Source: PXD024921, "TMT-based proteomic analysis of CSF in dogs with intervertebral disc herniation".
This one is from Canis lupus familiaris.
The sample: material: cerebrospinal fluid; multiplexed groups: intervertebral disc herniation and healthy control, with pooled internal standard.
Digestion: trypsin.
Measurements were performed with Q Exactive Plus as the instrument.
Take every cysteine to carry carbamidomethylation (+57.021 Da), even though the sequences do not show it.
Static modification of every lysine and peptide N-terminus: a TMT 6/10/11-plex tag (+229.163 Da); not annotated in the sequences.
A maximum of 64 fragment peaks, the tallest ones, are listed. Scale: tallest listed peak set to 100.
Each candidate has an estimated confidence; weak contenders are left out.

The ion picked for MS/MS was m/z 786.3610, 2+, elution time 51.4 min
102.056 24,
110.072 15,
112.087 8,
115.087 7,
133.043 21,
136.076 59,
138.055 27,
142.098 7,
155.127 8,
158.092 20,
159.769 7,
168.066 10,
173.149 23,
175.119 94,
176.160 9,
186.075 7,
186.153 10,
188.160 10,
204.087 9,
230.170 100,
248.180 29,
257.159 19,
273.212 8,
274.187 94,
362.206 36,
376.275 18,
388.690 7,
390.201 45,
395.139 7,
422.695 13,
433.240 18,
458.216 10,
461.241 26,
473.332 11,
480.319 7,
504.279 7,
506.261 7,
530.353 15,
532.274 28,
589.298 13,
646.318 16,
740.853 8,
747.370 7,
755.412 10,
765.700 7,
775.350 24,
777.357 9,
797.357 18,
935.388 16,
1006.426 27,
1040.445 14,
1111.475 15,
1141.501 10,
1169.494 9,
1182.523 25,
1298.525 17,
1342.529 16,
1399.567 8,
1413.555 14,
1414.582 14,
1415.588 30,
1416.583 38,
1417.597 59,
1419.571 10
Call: CAAGGECAYEVR, 0.99
Mass error: +0.2 ppm
Matched intensity: 63%
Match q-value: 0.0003
From protein: Fibroleukin (FGL2, A0A8C0STT2)
Residues: 50-61
Taxon: Canis lupus
Order taken from the database: none
Annotated peaks:
102.056 24 <Imm-E>,
110.072 15 <?>,
112.087 8 <Imm-R-NH3>,
115.087 7 <?>,
133.043 21 <Imm-C(cam)>,
136.076 59 <Imm-Y>,
138.055 27 <?>,
142.098 7 <?>,
155.127 8 <?>,
158.092 20 <y(1)-NH3>,
159.769 7 <?>,
168.066 10 <?>,
173.149 23 <?>,
175.119 94 <y(1)>,
176.160 9 <?>,
186.075 7 <?>,
186.153 10 <?>,
188.160 10 <?>,
204.087 9 <?>,
230.170 100 <intact tag>,
248.180 29 <?>,
257.159 19 <y(2)-NH3>,
273.212 8 <?>,
274.187 94 <y(2)>,
362.206 36 <a(1)>,
376.275 18 <?>,
388.690 7 <?>,
390.201 45 <b(1)>,
395.139 7 <int CAY>,
422.695 13 <?>,
433.240 18 <a(2)>,
458.216 10 <?>,
461.241 26 <b(2)>,
473.332 11 <?>,
480.319 7 <?>,
504.279 7 <a(3)>,
506.261 7 <?>,
530.353 15 <?>,
532.274 28 <b(3)>,
589.298 13 <b(4)>,
646.318 16 <b(5)>,
740.853 8 <?>,
747.370 7 <a(6)>,
755.412 10 <?>,
765.700 7 <?>,
775.350 24 <b(6)>,
777.357 9 <precursor-H2O++>,
797.357 18 <y(6)>,
935.388 16 <b(7)>,
1006.426 27 <b(8)>,
1040.445 14 <y(9)>,
1111.475 15 <y(10)>,
1141.501 10 <a(9)>,
1169.494 9 <b(9)>,
1182.523 25 <y(11)>,
1298.525 17 <b(10)>,
1342.529 16 <?>,
1399.567 8 <?>,
1413.555 14 <?>,
1414.582 14 <?>,
1415.588 30 <?>,
1416.583 38 <?>,
1417.597 59 <?>,
1419.571 10 <?>